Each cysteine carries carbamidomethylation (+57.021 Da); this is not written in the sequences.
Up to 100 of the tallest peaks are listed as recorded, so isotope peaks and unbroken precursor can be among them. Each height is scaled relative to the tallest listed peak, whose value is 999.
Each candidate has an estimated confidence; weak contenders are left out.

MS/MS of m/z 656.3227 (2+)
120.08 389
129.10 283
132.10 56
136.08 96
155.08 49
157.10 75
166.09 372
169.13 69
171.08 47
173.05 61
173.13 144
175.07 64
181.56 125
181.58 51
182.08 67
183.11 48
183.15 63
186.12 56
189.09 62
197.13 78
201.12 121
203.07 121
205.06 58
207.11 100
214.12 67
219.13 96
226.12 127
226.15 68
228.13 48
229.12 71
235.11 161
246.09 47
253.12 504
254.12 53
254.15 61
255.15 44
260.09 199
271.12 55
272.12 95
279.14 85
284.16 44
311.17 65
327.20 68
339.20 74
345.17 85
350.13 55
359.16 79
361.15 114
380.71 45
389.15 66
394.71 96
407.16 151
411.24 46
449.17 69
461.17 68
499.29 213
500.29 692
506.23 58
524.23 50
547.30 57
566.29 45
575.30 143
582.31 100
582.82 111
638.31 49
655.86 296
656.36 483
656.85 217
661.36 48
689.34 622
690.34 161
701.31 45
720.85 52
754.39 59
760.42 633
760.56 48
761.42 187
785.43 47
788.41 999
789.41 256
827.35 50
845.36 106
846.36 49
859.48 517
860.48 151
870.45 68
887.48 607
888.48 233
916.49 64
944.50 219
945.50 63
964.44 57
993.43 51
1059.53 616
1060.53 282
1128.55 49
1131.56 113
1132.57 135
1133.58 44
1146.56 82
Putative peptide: MRTSVNVVGDSF, probability 99%
Elemental formula: C55H90N16O19S | Theoretical neutral mass: 1310.6289 Da | Bond coverage: 7 of 11 | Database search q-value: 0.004 | Protein: Excitatory amino acid transporter 2 (SLC1A2, P43004) | Location: 477-488 | Neutral mass: 1310.631 Da | Termini: one end was not made by the enzyme | Order not fixed by the main ion series: M1-V5
Annotation: 166.09 y1 +F, 253.12 y2 +S, 524.23 y5 +VGD, 575.30 b5, 689.34 b6 +N, 345.17 b6++, 788.41 b7 +V, 394.71 b7++, 887.48 b8 +V, 944.50 b9 +G, 1059.53 b10 +D, 1146.56 b11 +S, 235.11 y2-H2O, 350.13 y3-H2O, 407.16 y4-H2O, 506.23 y5-H2O, 271.12 b2-NH3, 870.45 b8-NH3, 1128.55 b11-H2O, 547.30 a5, 760.42 a7, 859.48 a8, 129.10 internal-VG-CO, 157.10 internal-VG, 171.08 internal-TS-H2O, 173.05 internal-GD, 175.07 internal-DS-CO, 186.12 internal-VN-CO, 189.09 internal-TS, 203.07 internal-DS, 214.12 internal-VN, 260.09 internal-GDS, 272.12 internal-VGD, 359.16 internal-VGDS, 120.08 imm. F, 254.12 y2 13C, 690.34 b6 13C, 761.42 a7 13C, 789.41 b7 13C, 860.48 a8 13C, 888.48 b8 13C, 945.50 b9 13C, 1060.53 b10 13C

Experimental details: The analysed material came from Homo sapiens. Proteolysis: chymotrypsin. The mass spectrometer used was Orbitrap Eclipse, with HCD as the fragmentation method.